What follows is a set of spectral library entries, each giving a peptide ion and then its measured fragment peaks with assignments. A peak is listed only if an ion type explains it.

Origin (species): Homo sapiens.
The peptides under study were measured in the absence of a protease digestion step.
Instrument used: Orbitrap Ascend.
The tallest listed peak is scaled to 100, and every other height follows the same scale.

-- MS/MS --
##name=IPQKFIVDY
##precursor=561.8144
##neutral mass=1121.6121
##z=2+
120.081  6 [Imm-F]
136.076  9 [Imm-Y]
182.081  13 [y1+]
183.150  2 [a2+]
187.109  1 [internal VD-CO]
211.144  2 [b2+]
215.103  2 [internal VD]
226.118  4 [internal PQ]
279.098  3 [y2-H2O+]
297.108  15 [y2+]
339.203  1 [b3+]
354.214  4 [internal PQK]
396.177  2 [y3+]
488.324  1 [internal KFIV]
496.270  2 [y8-H2O++]
496.760  2 [y8-NH3++]
501.284  5 [internal PQKF]
586.371  1 [a5+]
614.366  11 [b5+]
713.437  15 [internal PQKFIV]
727.451  8 [b6+]
784.423  6 [y6+]
826.520  12 [b7+]
894.472  1 [y7-H2O+]
895.457  3 [y7-NH3+]
912.484  8 [y7+]
941.551  10 [b8+]
1009.536  100 [y8+]
Confidence: very strong, 99%

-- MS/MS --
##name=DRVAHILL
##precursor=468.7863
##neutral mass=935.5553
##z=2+
110.071  2 [Imm-H]
132.102  2 [y1+]
227.175  1 [y2-H2O+]
245.186  8 [y2+]
442.242  4 [b4+]
464.274  1 [internal RVAH]
551.307  14 [a5+]
579.300  100 [b5+]
664.389  18 [a6+]
692.385  55 [b6+]
777.473  6 [a7+]
805.471  14 [b7+]
936.563  15 [p+]
Confidence: very strong, 98%

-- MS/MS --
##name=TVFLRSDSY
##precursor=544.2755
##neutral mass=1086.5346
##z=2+
120.081  92 [Imm-F]
136.076  13 [Imm-Y]
173.129  45 [a2+]
182.081  17 [y1+]
201.124  7 [b2+]
627.277  6 [y5+]
740.358  11 [y6+]
819.435  4 [b7+]
887.427  100 [y7+]
Confidence: very strong, 99%

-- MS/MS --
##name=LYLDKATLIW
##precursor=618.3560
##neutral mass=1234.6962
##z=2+
136.076  60 [Imm-Y]
159.092  27 [Imm-W]
205.097  57 [y1+]
249.160  88 [a2+]
277.155  35 [b2+]
318.182  17 [y2+]
633.360  14 [b5+]
787.439  11 [b7-H2O+]
805.449  15 [b7+]
900.520  25 [b8-H2O+]
918.534  100 [b8+]
959.556  72 [y8+]
1031.615  98 [b9+]
Confidence: very strong, 99%